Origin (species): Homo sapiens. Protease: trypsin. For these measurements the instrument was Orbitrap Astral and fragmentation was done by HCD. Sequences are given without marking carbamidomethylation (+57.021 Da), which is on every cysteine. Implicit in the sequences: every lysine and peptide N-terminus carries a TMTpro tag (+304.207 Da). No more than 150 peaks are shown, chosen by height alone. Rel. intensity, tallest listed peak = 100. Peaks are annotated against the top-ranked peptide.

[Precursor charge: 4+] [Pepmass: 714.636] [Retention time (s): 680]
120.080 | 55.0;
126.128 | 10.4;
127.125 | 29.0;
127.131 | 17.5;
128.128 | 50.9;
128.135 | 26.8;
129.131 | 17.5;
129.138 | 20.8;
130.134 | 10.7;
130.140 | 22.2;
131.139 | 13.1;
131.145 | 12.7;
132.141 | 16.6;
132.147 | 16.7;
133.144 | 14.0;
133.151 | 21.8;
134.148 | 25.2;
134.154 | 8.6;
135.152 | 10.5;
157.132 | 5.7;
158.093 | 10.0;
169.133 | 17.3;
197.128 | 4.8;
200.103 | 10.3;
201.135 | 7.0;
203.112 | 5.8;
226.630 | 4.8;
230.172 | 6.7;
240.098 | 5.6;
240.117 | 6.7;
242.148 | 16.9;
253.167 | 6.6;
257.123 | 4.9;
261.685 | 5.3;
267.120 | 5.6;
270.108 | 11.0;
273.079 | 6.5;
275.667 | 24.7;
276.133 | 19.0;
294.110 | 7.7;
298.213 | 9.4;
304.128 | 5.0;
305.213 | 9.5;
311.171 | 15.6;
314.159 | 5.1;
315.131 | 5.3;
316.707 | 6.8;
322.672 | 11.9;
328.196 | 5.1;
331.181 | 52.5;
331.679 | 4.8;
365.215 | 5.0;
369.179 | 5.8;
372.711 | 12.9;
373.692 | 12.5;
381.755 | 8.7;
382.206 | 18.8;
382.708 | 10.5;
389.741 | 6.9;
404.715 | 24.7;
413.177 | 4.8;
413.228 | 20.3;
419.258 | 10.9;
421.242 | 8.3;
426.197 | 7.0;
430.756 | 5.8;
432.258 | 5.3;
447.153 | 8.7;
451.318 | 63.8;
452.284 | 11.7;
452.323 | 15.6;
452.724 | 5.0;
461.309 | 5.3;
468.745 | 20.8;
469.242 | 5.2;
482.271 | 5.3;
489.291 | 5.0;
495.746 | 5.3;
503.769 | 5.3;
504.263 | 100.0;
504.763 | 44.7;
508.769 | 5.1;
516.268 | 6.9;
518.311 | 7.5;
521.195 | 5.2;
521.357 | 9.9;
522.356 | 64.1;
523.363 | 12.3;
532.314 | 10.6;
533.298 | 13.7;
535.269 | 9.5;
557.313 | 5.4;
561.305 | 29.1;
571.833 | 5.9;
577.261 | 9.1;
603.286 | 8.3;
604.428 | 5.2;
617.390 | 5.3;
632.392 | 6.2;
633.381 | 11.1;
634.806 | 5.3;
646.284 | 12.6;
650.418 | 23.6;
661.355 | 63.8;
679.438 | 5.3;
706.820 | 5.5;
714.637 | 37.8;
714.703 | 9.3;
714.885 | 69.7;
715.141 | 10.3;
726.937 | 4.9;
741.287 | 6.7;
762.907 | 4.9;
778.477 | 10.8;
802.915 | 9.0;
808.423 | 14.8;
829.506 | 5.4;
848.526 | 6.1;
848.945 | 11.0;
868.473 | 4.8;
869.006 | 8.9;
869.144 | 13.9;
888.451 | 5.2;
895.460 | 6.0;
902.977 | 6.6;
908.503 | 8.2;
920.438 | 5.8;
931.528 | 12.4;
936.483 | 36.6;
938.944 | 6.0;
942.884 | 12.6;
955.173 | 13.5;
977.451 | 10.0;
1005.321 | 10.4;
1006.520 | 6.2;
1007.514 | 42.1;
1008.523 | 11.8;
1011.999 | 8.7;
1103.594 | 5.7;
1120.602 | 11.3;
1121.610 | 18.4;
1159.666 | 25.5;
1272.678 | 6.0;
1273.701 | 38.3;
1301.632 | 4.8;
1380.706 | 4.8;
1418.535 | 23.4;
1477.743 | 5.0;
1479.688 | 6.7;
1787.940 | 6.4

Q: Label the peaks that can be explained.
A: {"451.318": "y1 +K", "522.356": "y2 +A", "261.685": "y2^2+", "650.418": "y3 +Q", "778.477": "y4 +Q", "389.741": "y4^2+", "482.271": "y6^2+ +NA", "1159.666": "y8 +PV", "868.473": "y13^2+", "419.258": "b1 +N", "533.298": "b2 +N", "661.355": "b3 +Q", "808.423": "b4 +F", "936.483": "b5 +Q", "1007.514": "b6 +A", "1120.602": "b7 +L", "253.167": "y2-17^2+", "633.381": "y3-17", "571.833": "y8-17^2+", "1477.743": "y11-17", "802.915": "y12-18^2+", "516.268": "b2-17", "1103.594": "b7-17", "714.637": "parent^4+", "270.108": "int GDP", "298.213": "int ALL", "311.171": "int PVN", "382.206": "int PVNA", "426.197": "int DPVN", "120.080": "imm(F)", "305.213": "intact tag", "126.128": "reporter ion", "127.125": "reporter ion", "127.131": "reporter ion", "128.128": "reporter ion", "128.135": "reporter ion", "129.131": "reporter ion", "129.138": "reporter ion", "130.134": "reporter ion", "130.140": "reporter ion", "131.139": "reporter ion", "131.145": "reporter ion", "132.141": "reporter ion", "132.147": "reporter ion", "133.144": "reporter ion", "133.151": "reporter ion", "134.148": "reporter ion", "134.154": "reporter ion", "135.152": "reporter ion", "452.323": "y1 isotope", "523.363": "y2 isotope", "714.885": "parent^4+ isotope", "715.141": "parent^4+ 2nd isotope", "1008.523": "b6 isotope"}

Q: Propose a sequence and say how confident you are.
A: {"NNQFQALLQYGDPVNAQQAK": 0.99}

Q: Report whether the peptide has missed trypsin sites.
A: No site was missed.